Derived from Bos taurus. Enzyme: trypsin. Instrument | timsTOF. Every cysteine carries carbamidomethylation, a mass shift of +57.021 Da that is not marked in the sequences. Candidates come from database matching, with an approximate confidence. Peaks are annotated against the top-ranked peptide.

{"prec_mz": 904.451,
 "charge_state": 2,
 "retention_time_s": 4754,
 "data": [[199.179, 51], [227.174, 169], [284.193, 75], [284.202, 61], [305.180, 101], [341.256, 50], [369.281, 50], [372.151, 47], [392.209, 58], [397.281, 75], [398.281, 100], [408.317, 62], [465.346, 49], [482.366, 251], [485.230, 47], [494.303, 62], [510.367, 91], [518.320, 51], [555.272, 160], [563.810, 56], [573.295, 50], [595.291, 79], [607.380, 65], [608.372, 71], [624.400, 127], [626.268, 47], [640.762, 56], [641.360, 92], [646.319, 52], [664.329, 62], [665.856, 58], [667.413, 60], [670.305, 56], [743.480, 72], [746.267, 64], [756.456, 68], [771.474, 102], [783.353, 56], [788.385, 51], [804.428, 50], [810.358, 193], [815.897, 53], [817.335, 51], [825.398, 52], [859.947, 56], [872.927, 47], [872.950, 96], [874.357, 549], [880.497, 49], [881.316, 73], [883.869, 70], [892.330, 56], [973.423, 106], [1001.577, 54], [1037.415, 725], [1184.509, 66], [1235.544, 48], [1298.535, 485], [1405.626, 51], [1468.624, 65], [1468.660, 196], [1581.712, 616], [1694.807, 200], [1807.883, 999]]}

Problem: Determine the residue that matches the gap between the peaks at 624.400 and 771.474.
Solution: A residue mass of 147.068, that of phenylalanine (F), matches the observed gap of 147.074.

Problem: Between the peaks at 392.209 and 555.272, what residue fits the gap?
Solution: Delta = 163.063; match: tyrosine (Y) (residue mass 163.063).

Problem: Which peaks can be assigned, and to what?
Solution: 1807.883 [prec] | 1037.415 [y9] | 1581.712 [y14] | 874.357 [y8] | 1298.535 [y11] | 482.366 [a5] | 1694.807 [y15] | 810.358 [y8-CH4SO] | 227.174 [b2] | 555.272 [y5] | 624.400 [b6] | 973.423 [y9-CH4SO] | 771.474 [b7] | 305.180 [y3] | 510.367 [b5] | 284.193 [LLG internal] | 397.281 [b4] | 743.480 [a7] | 1184.509 [y10] | 607.380 [b6-NH3] | 1468.624 [y13] | 392.209 [y4] | 640.762 [y11-H2O²⁺] | 670.305 [y6] | 817.335 [y7] | 199.179 [a2] | 369.281 [a4]

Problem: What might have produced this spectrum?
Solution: ILLGLNFYGM(+15.99)DYSASK (confidence 99%)

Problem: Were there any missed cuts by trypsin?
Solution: No missed sites.

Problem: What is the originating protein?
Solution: Chitinase domain-containing protein 1 (CHID1, Q5EAB4), residues 295 to 310.

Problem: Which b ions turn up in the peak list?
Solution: b2, b4, b5, b6 and b7.

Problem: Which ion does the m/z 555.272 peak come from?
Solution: What appears at m/z 555.272 is y5, namely the last 5 residues (YSASK), charge 1+.